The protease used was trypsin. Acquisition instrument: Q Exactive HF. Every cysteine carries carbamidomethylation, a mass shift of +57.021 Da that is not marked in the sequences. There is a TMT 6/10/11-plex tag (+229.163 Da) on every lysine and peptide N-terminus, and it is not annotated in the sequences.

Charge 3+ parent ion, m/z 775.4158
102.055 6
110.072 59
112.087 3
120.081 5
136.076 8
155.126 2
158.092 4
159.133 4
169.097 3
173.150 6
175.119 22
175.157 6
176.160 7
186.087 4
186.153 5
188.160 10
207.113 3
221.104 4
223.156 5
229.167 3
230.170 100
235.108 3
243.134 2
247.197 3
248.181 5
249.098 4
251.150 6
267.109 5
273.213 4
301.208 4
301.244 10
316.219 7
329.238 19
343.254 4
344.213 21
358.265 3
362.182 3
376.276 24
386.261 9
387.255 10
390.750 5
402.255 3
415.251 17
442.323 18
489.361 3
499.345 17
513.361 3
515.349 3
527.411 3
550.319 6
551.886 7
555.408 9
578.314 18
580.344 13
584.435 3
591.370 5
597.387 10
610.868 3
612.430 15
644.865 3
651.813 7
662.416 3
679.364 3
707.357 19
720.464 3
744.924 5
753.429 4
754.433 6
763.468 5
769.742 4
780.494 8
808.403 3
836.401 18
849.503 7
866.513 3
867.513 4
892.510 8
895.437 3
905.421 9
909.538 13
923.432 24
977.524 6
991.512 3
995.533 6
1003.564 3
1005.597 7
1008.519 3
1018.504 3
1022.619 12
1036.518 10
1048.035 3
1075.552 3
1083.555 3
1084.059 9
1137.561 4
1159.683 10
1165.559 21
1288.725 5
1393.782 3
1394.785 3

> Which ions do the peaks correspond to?
175.119 -> y1 +R, 780.494 -> y4 +TFK, 390.750 -> y4 2+, 909.538 -> y5 +E, 1022.619 -> y6 +L, 1159.683 -> y7 +H, 580.344 -> y7 2+, 1288.725 -> y8 +E, 644.865 -> y8 2+, 744.924 -> y10 2+ +SL, 344.213 -> b1 +N, 415.251 -> b2 +A, 578.314 -> b3 +Y, 707.357 -> b4 +E, 836.401 -> b5 +E, 923.432 -> b6 +S, 1036.518 -> b7 +L, 1165.559 -> b8 +E, 651.813 -> b9 2+ +H, 158.092 -> y1-NH3, 515.349 -> y2-NH3, 662.416 -> y3-NH3, 763.468 -> y4-NH3, 892.510 -> y5-NH3, 1005.597 -> y6-NH3, 905.421 -> b6-H2O, 1018.504 -> b7-H2O, 316.219 -> a1, 387.255 -> a2, 550.319 -> a3, 679.364 -> a4, 808.403 -> a5, 895.437 -> a6, 1008.519 -> a7, 1137.561 -> a8, 769.742 -> parent-NH3 3+, 207.113 -> int(AY-CO), 223.156 -> int(HL-CO), 235.108 -> int(AY), 243.134 -> int(LE), 249.098 -> int(EH-H2O), 251.150 -> int(HL), 267.109 -> int(EH), 102.055 -> imm(E), 110.072 -> imm(H), 112.087 -> imm(R-NH3), 120.081 -> imm(F), 136.076 -> imm(Y), 230.170 -> intact tag

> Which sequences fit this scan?
NAYEESLEHLETFKR
How sure: 99%